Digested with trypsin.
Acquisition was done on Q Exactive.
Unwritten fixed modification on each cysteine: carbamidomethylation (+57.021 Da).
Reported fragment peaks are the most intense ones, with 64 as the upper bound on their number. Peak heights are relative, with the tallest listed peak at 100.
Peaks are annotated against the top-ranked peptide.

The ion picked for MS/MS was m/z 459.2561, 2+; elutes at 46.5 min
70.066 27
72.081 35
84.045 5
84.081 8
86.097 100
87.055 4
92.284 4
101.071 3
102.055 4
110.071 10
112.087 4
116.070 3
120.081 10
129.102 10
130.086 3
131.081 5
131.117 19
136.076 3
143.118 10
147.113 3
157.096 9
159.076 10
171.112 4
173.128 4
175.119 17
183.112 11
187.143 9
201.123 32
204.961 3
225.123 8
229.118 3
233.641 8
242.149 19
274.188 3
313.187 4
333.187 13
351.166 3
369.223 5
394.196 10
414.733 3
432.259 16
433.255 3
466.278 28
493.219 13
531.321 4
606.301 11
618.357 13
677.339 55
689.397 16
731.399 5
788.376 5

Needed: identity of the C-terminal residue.
Arginine, R.

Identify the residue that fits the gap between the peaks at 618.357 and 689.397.
The gap comes to 71.040. The residue that fits is alanine (A), residue mass 71.037.

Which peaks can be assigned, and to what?
72.08 -> imm. V; 201.12 -> a2; 175.12 -> y1; 689.40 -> y7; 432.26 -> y4; 618.36 -> y6; 333.19 -> y3; 84.05 -> imm. E-18; 102.06 -> a1; 531.32 -> y5; 112.09 -> imm. R-17; 229.12 -> b2

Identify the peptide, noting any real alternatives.
EVASVVGTR, probability 99%

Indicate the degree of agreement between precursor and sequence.
The calculated m/z is 459.2562, so the error is -0.2 ppm.

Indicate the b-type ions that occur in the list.
b2.

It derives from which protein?
Urease (URE, B8LCG0, Thalassiosira pseudonana), residues 750 to 758.

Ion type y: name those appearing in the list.
y1, y3, y4, y5, y6 and y7.